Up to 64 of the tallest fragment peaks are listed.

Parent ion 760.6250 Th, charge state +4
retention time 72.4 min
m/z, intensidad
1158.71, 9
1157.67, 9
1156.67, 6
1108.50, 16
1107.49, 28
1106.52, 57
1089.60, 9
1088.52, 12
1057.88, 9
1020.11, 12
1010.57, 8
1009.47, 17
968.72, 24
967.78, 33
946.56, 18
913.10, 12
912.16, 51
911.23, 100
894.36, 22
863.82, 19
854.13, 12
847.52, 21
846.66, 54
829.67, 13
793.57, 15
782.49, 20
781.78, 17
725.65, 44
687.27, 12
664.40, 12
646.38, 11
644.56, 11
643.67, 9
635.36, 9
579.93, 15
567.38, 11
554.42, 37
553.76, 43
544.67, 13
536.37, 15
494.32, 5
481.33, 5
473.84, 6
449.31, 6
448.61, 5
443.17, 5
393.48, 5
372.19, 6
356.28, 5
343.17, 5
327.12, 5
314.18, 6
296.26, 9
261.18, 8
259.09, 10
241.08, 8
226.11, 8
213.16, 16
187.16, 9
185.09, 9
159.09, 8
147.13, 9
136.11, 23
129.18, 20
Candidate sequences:
#1 AKGLFEQRVEQYLEELPDTEQSGMNK (prob. 99%)
Modified residues: none | Calculated monoisotopic mass: 3038.4655 Da | Mass error: +1.8 ppm | Share of listed intensity explained: 54% | Bond coverage: 14 of 25 | Protein: DENN domain-containing protein 2B (Dennd2b, Q924W7) | Protein positions: 1093-1118 | Species: Mus musculus
Identified fragments:
mz,ion
129.18,y1-H2O or b3++
136.11,imm. Y
147.13,y1
261.18,y2
449.31,y4
536.37,y5
553.76,y10++
579.93,b10++
646.38,b6
664.40,y6
725.65,b12++
793.57,y7
846.66,b14++
894.36,y8
911.23,b15++
967.78,b16++
1009.47,y9
1010.57,y9 isotope
1088.52,y10-H2O
1089.60,y10-H2O isotope
1106.52,y10
1107.49,y10 isotope
1158.71,b10

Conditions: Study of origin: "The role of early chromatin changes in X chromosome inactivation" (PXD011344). The sample was obtained from Mus musculus. Sample conditions: strain: TX1072 female embryonic stem cell line or derived clone; material: embryonic stem cell nuclear extract; extract: anti-FLAG immunoprecipitation, on-bead digest. The protease used was trypsin. Fragment spectra were generated by HCD and measured on Orbitrap Fusion. Low-resolution MS/MS; allow 0.5 m/z on fragment masses.